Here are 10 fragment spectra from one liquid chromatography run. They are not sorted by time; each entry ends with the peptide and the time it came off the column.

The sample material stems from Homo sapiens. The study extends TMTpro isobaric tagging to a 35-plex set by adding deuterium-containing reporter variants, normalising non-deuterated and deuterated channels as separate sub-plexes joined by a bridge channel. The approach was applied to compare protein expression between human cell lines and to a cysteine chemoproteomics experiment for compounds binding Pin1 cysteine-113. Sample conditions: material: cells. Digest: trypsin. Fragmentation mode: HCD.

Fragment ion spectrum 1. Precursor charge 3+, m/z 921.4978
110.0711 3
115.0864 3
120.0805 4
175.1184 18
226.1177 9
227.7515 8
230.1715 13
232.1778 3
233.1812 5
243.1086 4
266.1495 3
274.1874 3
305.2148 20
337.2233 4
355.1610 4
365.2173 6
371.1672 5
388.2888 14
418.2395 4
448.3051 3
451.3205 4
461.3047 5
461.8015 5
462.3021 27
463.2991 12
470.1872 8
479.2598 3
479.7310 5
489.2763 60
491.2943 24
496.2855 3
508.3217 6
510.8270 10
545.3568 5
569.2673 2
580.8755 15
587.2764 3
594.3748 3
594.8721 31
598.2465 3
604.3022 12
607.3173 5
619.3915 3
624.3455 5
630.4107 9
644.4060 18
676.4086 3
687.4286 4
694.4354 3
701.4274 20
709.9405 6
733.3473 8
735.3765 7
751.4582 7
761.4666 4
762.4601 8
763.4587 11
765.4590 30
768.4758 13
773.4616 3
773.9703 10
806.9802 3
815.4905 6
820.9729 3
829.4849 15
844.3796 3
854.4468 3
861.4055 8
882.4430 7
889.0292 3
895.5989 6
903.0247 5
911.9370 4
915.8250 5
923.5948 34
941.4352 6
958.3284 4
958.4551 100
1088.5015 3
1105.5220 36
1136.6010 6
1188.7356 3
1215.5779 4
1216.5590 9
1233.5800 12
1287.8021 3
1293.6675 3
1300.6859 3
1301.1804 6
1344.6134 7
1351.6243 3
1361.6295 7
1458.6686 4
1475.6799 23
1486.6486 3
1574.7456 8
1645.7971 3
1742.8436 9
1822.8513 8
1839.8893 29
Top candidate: (+304.21)-WK(+304.21)PPAVNQQFPQEDAGSVR - very high, 99%
Ions assigned: 175.1184 y1; 274.1874 y2; 418.2395 y4; 489.2763 y5; 604.3022 y6; 733.3473 y7; 861.4055 y8; 958.4551 y9; 479.7310 y9++; 1105.5220 y10; 1233.5800 y11; 1361.6295 y12; 1475.6799 y13; 1574.7456 y14; 1645.7971 y15; 1742.8436 y16; 1839.8893 y17; 1136.6010 y18++; 491.2943 b1; 923.5948 b2; 462.3021 b2++; 510.8270 b3++; 1188.7356 b5; 594.8721 b5++; 1287.8021 b6; 644.4060 b6++; 701.4274 b7++; 765.4590 b8++; 829.4849 b9++; 903.0247 b10++; 587.2764 y6-NH3; 844.3796 y8-NH3; 941.4352 y9-NH3; 1088.5015 y10-NH3; 1215.5779 y11-H2O; 1216.5590 y11-NH3; 1344.6134 y12-NH3; 1458.6686 y13-NH3; 1822.8513 y17-NH3; 911.9370 y17-NH3++; 820.9729 b9-NH3++; 463.2991 a1; 895.5989 a2; 915.8250 precursor-NH3+++; 226.1177 PQ internal; 243.1086 NQ internal; 266.1495 PPA internal; 355.1610 PQE internal; 365.2173 PPAV internal; 371.1672 NQQ internal; 470.1872 PQED internal; 479.2598 PPAVN internal; 598.2465 PQEDAG internal; 607.3173 PPAVNQ internal; 120.0805 imm F; 305.2148 intact tag
RT: 54.4 min

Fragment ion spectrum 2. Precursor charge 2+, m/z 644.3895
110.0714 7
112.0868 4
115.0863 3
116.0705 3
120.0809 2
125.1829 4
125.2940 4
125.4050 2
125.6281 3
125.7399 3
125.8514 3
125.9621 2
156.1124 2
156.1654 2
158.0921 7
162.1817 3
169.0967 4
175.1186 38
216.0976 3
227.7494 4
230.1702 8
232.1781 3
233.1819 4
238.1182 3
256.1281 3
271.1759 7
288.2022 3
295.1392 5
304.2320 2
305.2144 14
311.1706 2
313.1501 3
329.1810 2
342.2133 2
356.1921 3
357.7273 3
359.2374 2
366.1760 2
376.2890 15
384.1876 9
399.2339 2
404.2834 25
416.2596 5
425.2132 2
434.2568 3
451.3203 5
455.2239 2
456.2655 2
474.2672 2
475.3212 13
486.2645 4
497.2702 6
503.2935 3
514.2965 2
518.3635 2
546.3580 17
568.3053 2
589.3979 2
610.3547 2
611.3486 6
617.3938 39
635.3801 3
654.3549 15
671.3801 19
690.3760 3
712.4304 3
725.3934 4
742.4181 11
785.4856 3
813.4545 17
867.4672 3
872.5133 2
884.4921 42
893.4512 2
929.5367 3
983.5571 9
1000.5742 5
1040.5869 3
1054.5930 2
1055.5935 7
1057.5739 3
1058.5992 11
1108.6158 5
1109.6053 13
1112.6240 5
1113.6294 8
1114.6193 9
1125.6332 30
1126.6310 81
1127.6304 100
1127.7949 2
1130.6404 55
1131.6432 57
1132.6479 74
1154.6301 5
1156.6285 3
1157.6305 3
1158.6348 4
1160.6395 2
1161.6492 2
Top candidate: (+304.21)-VAAAPASGALR - very high, 99%
Ions assigned: 175.1186 y1; 288.2022 y2; 359.2374 y3; 416.2596 y4; 503.2935 y5; 671.3801 y7; 742.4181 y8; 813.4545 y9; 884.4921 y10; 404.2834 b1; 475.3212 b2; 546.3580 b3; 617.3938 b4; 785.4856 b6; 872.5133 b7; 929.5367 b8; 1000.5742 b9; 158.0921 y1-NH3; 271.1759 y2-NH3; 342.2133 y3-NH3; 399.2339 y4-NH3; 486.2645 y5-NH3; 654.3549 y7-NH3; 725.3934 y8-NH3; 867.4672 y10-NH3; 376.2890 a1; 518.3635 a3; 589.3979 a4; 635.3801 precursor-H2O++; 216.0976 ASG internal; 238.1182 PAS-H2O internal; 256.1281 PAS internal; 311.1706 AAAP internal; 313.1501 PASG internal; 329.1810 SGAL internal; 384.1876 PASGA internal; 497.2702 PASGAL internal; 112.0868 imm R-NH3; 305.2144 intact tag
RT: 23.9 min

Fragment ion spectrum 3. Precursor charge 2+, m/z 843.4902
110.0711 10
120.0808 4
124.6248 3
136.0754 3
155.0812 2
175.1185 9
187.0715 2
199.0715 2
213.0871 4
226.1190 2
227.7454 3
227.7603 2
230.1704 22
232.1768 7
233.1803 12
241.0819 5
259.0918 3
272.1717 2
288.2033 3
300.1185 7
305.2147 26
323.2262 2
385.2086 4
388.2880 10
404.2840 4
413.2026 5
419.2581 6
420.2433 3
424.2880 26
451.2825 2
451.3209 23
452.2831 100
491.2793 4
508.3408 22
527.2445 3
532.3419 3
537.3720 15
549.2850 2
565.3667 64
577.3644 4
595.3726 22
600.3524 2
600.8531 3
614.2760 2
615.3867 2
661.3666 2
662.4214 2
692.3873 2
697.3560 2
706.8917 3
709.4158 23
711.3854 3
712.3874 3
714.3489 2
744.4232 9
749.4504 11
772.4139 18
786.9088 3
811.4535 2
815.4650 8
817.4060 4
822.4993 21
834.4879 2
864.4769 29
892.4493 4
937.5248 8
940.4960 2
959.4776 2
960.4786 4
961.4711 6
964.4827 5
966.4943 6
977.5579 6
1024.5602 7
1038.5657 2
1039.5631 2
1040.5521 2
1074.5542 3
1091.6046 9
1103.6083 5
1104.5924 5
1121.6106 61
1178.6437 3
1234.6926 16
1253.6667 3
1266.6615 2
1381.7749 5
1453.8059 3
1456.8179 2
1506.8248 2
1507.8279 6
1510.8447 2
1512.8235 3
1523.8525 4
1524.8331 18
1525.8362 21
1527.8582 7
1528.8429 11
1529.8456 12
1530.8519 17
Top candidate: (+304.21)-FLPSDINSGK(+304.21) - very high, 99%
Ions assigned: 451.3209 y1; 508.3408 y2; 595.3726 y3; 709.4158 y4; 822.4993 y5; 937.5248 y6; 1024.5602 y7; 1121.6106 y8; 1234.6926 y9; 452.2831 b1; 565.3667 b2; 662.4214 b3; 749.4504 b4; 864.4769 b5; 977.5579 b6; 1091.6046 b7; 1178.6437 b8; 577.3644 y3-H2O; 692.3873 y4-NH3; 1103.6083 y8-H2O; 1104.5924 y8-NH3; 424.2880 a1; 537.3720 a2; 834.4879 precursor-H2O++; 300.1185 PSD internal; 413.2026 LPSD internal; 527.2445 PSDIN internal; 614.2760 PSDINS internal; 120.0808 imm F; 305.2147 intact tag
RT: 58.4 min

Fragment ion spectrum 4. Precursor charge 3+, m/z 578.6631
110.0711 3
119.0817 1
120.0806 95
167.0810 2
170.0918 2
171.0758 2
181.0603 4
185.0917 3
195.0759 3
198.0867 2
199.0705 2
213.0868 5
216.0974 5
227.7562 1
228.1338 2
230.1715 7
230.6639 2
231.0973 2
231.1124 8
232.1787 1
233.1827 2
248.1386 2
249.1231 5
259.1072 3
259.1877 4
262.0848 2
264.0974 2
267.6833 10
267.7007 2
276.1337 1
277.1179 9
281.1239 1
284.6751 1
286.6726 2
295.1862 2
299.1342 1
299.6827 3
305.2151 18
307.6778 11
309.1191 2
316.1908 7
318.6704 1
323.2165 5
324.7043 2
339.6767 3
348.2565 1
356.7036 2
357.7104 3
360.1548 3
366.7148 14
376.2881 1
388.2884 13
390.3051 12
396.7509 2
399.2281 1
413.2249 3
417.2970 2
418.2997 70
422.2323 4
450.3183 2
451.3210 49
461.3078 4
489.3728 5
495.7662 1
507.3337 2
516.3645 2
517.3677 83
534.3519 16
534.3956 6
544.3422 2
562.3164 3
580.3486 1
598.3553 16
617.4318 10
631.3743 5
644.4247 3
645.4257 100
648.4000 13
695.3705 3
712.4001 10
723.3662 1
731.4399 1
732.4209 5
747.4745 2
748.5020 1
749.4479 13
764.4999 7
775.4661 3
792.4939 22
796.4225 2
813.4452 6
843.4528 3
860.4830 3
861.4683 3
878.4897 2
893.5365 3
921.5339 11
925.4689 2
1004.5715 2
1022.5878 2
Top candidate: (+304.21)-LVQFETNM(+15.99)K(+304.21) - very high, 99%
Ions assigned: 451.3210 y1; 598.3553 y2; 299.6827 y2++; 712.4001 y3; 356.7036 y3++; 813.4452 y4; 418.2997 b1; 517.3677 b2; 645.4257 b3; 792.4939 b4; 921.5339 b5; 1022.5878 b6; 580.3486 y2-H2O; 267.6833 y2-CH4SO++; 648.4000 y3-CH4SO; 695.3705 y3-NH3; 324.7043 y3-CH4SO++; 749.4479 y4-CH4SO; 796.4225 y4-NH3; 878.4897 y5-CH4SO; 925.4689 y5-NH3; 775.4661 b4-NH3; 1004.5715 b6-H2O; 390.3051 a1; 489.3728 a2; 617.4318 a3; 764.4999 a4; 198.0867 TN-H2O internal; 213.0868 ET-H2O internal; 216.0974 TN internal; 228.1338 VQ internal; 231.0973 ET internal; 248.1386 QF-CO internal; 249.1231 FE-CO internal; 259.1072 FE-H2O internal; 262.0848 NM(+15.99) internal; 276.1337 QF internal; 277.1179 FE internal; 120.0806 imm F; 305.2151 intact tag
RT: 52.9 min

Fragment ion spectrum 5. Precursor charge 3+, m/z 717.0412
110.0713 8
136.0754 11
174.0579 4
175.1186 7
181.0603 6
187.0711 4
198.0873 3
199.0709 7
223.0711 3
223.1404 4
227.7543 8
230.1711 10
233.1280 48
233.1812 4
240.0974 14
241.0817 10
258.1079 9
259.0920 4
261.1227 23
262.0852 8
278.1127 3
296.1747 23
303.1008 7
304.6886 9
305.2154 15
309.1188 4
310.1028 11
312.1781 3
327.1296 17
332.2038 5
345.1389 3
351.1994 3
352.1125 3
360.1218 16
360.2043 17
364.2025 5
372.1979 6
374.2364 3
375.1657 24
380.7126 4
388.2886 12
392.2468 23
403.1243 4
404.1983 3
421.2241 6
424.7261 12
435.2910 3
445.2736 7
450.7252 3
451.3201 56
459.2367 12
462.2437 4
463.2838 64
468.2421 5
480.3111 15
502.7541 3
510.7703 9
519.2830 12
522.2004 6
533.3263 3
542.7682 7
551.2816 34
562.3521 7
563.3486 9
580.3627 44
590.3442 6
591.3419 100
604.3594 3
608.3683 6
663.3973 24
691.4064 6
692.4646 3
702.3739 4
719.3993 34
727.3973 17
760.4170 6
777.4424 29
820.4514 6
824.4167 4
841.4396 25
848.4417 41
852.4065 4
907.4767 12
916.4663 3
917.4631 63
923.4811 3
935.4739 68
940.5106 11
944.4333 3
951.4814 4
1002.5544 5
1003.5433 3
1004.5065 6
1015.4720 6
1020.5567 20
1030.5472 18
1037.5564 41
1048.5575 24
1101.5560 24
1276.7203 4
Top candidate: (+304.21)-SAQQESLPYNM(+15.99)EK(+304.21) - very high, 99%
Ions assigned: 451.3201 y1; 580.3627 y2; 727.3973 y3; 364.2025 y3++; 841.4396 y4; 421.2241 y4++; 1004.5065 y5; 502.7541 y5++; 1101.5560 y6; 551.2816 y6++; 392.2468 b1; 463.2838 b2; 591.3419 b3; 719.3993 b4; 848.4417 b5; 935.4739 b6; 1048.5575 b7; 562.3521 y2-H2O; 663.3973 y3-CH4SO; 332.2038 y3-CH4SO++; 777.4424 y4-CH4SO; 824.4167 y4-NH3; 940.5106 y5-CH4SO; 1037.5564 y6-CH4SO; 519.2830 y6-CH4SO++; 542.7682 y6-NH3++; 445.2736 b2-H2O; 702.3739 b4-NH3; 917.4631 b6-H2O; 1030.5472 b7-H2O; 435.2910 a2; 563.3486 a3; 691.4064 a4; 820.4514 a5; 907.4767 a6; 1020.5567 a7; 233.1280 PY-CO internal; 240.0974 QE-H2O internal; 258.1079 QE internal; 261.1227 PY internal; 262.0852 NM(+15.99) internal; 278.1127 YN internal; 327.1296 QES-H2O internal; 345.1389 QES internal; 375.1657 PYN internal; 522.2004 PYNM(+15.99) internal; 136.0754 imm Y; 305.2154 intact tag
RT: 29.6 min

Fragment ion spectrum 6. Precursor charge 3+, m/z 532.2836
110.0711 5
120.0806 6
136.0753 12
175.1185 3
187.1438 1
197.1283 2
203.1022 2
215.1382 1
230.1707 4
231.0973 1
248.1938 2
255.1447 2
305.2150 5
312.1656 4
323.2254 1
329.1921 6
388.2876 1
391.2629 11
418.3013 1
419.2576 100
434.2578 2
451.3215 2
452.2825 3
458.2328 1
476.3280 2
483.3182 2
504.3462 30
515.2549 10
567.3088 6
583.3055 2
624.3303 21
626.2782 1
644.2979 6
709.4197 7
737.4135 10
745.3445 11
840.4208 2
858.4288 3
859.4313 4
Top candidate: (+304.21)-FDGILTEGEGPR - very high, 99%
Ions assigned: 175.1185 y1; 329.1921 y3; 458.2328 y4; 515.2549 y5; 644.2979 y6; 745.3445 y7; 858.4288 y8; 452.2825 b1; 567.3088 b2; 624.3303 b3; 737.4135 b4; 255.1447 y2-NH3; 312.1656 y3-NH3; 840.4208 y8-H2O; 709.4197 a4; 120.0806 imm F; 305.2150 intact tag
RT: 58.1 min

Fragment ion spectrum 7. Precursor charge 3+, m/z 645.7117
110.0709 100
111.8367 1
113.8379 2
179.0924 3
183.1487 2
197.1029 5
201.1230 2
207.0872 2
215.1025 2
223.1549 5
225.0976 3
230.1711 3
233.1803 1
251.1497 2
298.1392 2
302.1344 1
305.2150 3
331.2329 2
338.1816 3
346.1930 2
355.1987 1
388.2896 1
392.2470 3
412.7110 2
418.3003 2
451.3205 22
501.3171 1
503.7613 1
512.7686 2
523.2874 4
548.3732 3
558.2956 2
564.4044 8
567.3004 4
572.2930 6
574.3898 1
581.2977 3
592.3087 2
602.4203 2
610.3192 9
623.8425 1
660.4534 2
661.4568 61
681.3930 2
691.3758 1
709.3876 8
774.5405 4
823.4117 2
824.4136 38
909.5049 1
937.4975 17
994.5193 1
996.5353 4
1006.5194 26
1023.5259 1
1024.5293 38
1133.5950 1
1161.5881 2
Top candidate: (+304.21)-SMSVDLSHIPLK(+304.21) - very high, 99%
Ions assigned: 451.3205 y1; 564.4044 y2; 661.4568 y3; 331.2329 y3++; 774.5405 y4; 392.2470 b1; 523.2874 b2; 610.3192 b3; 709.3876 b4; 824.4136 b5; 937.4975 b6; 1024.5293 b7; 1161.5881 b8; 581.2977 b8++; 592.3087 b3-H2O; 691.3758 b4-H2O; 1006.5194 b7-H2O; 572.2930 b8-H2O++; 681.3930 a4; 909.5049 a6; 996.5353 a7; 1133.5950 a8; 197.1029 SH-CO internal; 201.1230 LS internal; 207.0872 SH-H2O internal; 215.1025 VD internal; 223.1549 HI-CO internal; 225.0976 SH internal; 251.1497 HI internal; 302.1344 SVD internal; 338.1816 LSH internal; 110.0709 imm H; 305.2150 intact tag
RT: 70.0 min

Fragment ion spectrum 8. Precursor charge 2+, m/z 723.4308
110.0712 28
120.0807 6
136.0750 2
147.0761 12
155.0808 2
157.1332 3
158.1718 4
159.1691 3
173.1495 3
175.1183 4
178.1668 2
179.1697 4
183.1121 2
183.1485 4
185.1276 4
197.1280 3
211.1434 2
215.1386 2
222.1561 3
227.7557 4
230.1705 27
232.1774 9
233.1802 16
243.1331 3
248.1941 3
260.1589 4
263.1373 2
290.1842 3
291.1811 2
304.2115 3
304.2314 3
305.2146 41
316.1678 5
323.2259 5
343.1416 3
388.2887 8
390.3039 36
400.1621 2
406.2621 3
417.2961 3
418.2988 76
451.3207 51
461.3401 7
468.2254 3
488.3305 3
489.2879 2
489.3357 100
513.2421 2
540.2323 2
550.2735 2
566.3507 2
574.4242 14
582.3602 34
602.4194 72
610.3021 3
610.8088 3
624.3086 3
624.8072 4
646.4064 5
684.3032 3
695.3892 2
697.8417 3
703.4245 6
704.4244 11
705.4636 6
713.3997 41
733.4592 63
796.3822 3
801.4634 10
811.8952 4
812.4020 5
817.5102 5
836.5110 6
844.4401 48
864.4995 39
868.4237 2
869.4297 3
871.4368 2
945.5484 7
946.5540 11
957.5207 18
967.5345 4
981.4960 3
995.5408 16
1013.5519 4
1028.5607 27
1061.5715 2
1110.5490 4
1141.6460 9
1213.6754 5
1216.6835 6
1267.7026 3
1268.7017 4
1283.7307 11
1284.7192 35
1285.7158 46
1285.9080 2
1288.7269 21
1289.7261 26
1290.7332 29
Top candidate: (+304.21)-LAIMMMK(+304.21) - very high, 99%
Ions assigned: 451.3207 y1; 582.3602 y2; 713.3997 y3; 844.4401 y4; 957.5207 y5; 1028.5607 y6; 418.2988 b1; 489.3357 b2; 602.4194 b3; 733.4592 b4; 864.4995 b5; 995.5408 b6; 695.3892 y3-H2O; 390.3039 a1; 461.3401 a2; 574.4242 a3; 705.4636 a4; 836.5110 a5; 157.1332 AI-CO internal; 185.1276 AI internal; 316.1678 AIM internal; 305.2146 intact tag
RT: 82.3 min

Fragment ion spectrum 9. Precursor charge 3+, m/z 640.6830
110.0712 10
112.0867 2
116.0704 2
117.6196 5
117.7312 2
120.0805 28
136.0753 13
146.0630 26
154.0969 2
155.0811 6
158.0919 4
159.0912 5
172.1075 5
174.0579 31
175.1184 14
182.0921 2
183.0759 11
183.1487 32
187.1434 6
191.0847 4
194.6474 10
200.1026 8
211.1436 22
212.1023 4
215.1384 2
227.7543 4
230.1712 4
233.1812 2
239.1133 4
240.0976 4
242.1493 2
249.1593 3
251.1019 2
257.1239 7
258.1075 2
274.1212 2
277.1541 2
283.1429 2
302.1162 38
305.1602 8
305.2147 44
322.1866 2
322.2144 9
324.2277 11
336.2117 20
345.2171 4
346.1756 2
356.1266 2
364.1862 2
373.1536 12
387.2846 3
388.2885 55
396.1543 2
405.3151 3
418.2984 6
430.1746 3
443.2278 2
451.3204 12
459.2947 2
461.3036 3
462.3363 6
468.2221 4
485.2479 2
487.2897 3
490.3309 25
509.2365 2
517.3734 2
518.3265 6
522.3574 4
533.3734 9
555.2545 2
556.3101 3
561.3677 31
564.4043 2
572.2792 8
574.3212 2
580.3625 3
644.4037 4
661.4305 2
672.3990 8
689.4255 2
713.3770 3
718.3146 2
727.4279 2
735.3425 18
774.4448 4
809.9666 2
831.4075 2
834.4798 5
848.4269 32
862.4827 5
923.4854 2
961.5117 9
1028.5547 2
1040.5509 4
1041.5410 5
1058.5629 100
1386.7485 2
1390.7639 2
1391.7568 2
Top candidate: (+42.01)-MQAGK(+304.21)PILYSYFR - very high, 99%
Ions assigned: 175.1184 y1; 322.1866 y2; 485.2479 y3; 572.2792 y4; 735.3425 y5; 848.4269 y6; 961.5117 y7; 1058.5629 y8; 774.4448 y10++; 809.9666 y11++; 174.0579 b1; 302.1162 b2; 373.1536 b3; 430.1746 b4; 862.4827 b5; 158.0919 y1-NH3; 305.1602 y2-NH3; 468.2221 y3-NH3; 555.2545 y4-NH3; 718.3146 y5-NH3; 831.4075 y6-NH3; 1040.5509 y8-H2O; 1041.5410 y8-NH3; 356.1266 b3-NH3; 146.0630 a1; 274.1212 a2; 834.4798 a5; 172.1075 QA-CO internal; 183.1487 PI-CO internal; 200.1026 QA internal; 211.1436 PI internal; 249.1593 LY-CO internal; 251.1019 YS internal; 257.1239 QAG internal; 277.1541 LY internal; 324.2277 PIL internal; 346.1756 LYS-H2O internal; 364.1862 LYS internal; 462.3363 GK(+304.21)-CO internal; 487.2897 PILY internal; 490.3309 GK(+304.21) internal; 561.3677 AGK(+304.21) internal; 574.3212 PILYS internal; 689.4255 QAGK(+304.21) internal; 112.0867 imm R-NH3; 120.0805 imm F; 136.0753 imm Y; 305.2147 intact tag
RT: 84.6 min

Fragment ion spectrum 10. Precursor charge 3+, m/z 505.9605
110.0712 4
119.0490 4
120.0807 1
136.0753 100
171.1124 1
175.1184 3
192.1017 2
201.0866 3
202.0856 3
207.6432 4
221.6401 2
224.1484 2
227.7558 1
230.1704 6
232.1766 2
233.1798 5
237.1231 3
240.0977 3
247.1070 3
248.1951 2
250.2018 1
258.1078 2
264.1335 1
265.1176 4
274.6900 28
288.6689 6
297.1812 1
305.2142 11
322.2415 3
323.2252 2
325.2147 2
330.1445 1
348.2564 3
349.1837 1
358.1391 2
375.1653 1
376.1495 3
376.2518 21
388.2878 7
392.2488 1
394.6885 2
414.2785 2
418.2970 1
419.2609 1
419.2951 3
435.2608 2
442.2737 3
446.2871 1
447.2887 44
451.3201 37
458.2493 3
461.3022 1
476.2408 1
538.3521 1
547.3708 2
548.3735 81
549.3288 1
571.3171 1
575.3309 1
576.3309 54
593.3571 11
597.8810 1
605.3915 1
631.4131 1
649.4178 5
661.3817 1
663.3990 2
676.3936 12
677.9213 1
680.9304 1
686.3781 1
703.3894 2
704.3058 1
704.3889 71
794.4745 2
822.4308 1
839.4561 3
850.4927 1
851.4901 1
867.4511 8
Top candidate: (+304.21)-AAEQYTPK(+304.21) - very high, 99%
Ions assigned: 451.3201 y1; 548.3735 y2; 274.6900 y2++; 649.4178 y3; 325.2147 y3++; 376.2518 b1; 447.2887 b2; 576.3309 b3; 704.3889 b4; 867.4511 b5; 631.4131 y3-H2O; 794.4745 y4-H2O; 686.3781 b4-H2O; 348.2564 a1; 419.2951 a2; 676.3936 a4; 839.4561 a5; 201.0866 AE internal; 237.1231 YT-CO internal; 240.0977 EQ-H2O internal; 247.1070 YT-H2O internal; 258.1078 EQ internal; 265.1176 YT internal; 136.0753 imm Y; 305.2142 intact tag
RT: 21.0 min